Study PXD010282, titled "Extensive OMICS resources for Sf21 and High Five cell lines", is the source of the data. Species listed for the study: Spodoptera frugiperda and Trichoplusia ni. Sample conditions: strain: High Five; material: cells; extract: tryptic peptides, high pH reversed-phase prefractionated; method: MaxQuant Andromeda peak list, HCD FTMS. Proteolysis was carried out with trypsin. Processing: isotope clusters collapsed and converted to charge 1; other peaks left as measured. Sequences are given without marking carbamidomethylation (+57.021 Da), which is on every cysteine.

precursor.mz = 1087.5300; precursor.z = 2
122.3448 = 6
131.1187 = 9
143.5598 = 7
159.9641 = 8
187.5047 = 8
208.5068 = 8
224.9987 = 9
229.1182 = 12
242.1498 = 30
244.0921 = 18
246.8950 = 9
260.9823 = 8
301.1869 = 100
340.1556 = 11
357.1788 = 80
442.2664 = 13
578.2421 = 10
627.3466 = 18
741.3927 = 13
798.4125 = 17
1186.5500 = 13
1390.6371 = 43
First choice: LQDISNLGFSDWGNGPTAPGK (0.90)
Mods: none; Error: +0.7 ppm; Backbone bonds with an ion: 8 of 20; Precursor neutral mass: 2173.045 Da
Marked peaks: y3 301.19 | y7 627.35 | y8 741.39 | y9 798.41 | y12 1186.55 | y14 1390.64 | b2 242.15 | b3 357.18 | DI internal 229.12 | QD internal 244.09